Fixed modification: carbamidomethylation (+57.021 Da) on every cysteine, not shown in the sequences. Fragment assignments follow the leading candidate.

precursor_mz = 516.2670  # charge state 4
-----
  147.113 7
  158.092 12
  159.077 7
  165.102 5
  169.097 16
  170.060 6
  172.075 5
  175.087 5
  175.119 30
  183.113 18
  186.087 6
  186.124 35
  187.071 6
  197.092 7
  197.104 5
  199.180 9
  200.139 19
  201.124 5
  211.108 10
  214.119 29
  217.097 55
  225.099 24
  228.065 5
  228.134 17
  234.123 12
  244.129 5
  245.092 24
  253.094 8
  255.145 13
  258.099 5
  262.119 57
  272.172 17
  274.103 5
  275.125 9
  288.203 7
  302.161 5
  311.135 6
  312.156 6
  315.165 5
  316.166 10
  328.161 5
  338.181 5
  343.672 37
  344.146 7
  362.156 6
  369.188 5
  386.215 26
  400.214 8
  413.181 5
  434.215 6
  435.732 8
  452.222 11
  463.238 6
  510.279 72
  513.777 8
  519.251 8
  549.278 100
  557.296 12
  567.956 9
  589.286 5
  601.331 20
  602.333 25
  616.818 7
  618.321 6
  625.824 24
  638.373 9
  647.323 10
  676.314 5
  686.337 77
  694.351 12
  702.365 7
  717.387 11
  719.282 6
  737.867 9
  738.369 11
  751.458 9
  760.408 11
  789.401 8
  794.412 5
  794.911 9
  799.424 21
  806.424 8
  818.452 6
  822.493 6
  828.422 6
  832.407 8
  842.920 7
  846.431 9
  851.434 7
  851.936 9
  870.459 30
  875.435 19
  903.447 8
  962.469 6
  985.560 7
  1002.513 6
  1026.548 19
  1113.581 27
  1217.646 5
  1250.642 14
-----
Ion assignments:
y1 +R 175.119
y2 +P 272.172
y3 +N 386.215
y4 +Y 549.278
y5 +H 686.337
y5 2+ 343.672
y6 +L 799.424
y6 2+ 400.214
y7 +A 870.459
y7 2+ 435.732
y9 +GV 1026.548
y9 2+ 513.777
y10 +S 1113.581
y10 2+ 557.296
y11 +H 1250.642
y11 2+ 625.824
y12 2+ +H 694.351
y12 3+ 463.238
y13 2+ +S 737.867
y14 2+ +L 794.412
y15 2+ +N 851.434
y15 3+ 567.956
b2 +FN 262.119
y1-NH3 158.092
y2-NH3 255.145
y3-NH3 369.188
y11-H2O 2+ 616.818
y15-NH3 2+ 842.920
b2-NH3 245.092
a2 234.123
LS-H2O internal 183.113
NV-CO internal 186.124
SH-CO internal 197.104
LS internal 201.124
NV internal 214.119
SH internal 225.099
SGV internal 244.129
HH internal 275.125
NLS internal 315.165
NVN internal 328.161
LSH internal 338.181
SHH-H2O internal 344.146
SHH internal 362.156
y13 2+ M+1 738.369
y15 2+ M+1 851.936
Candidate sequences:
1. FNVNLSHHSGVALHYNPR (high, 99%)
Modifications: none
Calculated mass: 2061.0293 Da
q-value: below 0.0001
Source protein: Galectin (LOC127362363, A0A8C4DDN3)
Location: 242-259
Protein's organism: Dicentrarchus labrax
Precursor neutral mass: 2061.039 Da
Residues whose order the peaks leave open: F1-N2, G10-V11
Likely also present: LNAMYDHTMYALKPTHR (4+, m/z 516.25): b2 228.134, y4 510.279, y5 638.373, y6 751.458, y7 822.493, y8 985.560, y10 1217.646

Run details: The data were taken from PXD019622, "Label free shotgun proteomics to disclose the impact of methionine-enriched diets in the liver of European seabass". The sample material stems from Dicentrarchus labrax. Sample conditions: material: liver; time: 85 days of feeding. Protease for the digest: trypsin. Acquisition was done on Q Exactive.